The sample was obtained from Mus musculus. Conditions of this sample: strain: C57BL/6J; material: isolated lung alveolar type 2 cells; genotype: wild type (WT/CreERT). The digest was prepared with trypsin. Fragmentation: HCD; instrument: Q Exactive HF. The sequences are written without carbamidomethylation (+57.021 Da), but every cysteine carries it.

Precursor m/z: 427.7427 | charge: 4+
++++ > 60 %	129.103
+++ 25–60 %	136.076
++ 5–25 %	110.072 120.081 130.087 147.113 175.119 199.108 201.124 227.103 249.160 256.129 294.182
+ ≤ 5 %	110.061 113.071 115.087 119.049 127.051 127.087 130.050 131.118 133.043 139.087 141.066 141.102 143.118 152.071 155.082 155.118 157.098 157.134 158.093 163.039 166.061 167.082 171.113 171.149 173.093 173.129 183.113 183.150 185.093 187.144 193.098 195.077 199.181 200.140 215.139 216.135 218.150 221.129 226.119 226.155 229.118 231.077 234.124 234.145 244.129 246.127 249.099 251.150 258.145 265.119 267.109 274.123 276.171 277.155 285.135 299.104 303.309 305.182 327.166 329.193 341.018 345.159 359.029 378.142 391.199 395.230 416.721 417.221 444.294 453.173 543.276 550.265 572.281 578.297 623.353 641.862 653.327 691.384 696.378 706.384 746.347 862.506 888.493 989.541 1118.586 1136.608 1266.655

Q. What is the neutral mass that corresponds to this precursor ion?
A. Applying (m/z − 1.00728) × 4 yields 1706.942 Da.

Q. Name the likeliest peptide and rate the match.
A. AKPEYTRPKLETFK (confidence 99%)

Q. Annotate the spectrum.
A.
120.081  imm F
129.103  y1-H2O
130.087  y1-NH3
136.076  imm Y
147.113  y1
183.113  b2-NH3
200.140  b2
276.171  y2-H2O
277.155  y2-NH3
294.182  y2
395.230  y3
550.265  int EYTR
641.862  y10++
706.384  y11++
862.506  y7

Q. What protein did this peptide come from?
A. Calcium-activated chloride channel regulator 1 (Clca1, Q9D7Z6), residues 87 to 100.

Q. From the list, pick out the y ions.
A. y1, y2, y3, y7, y10 and y11.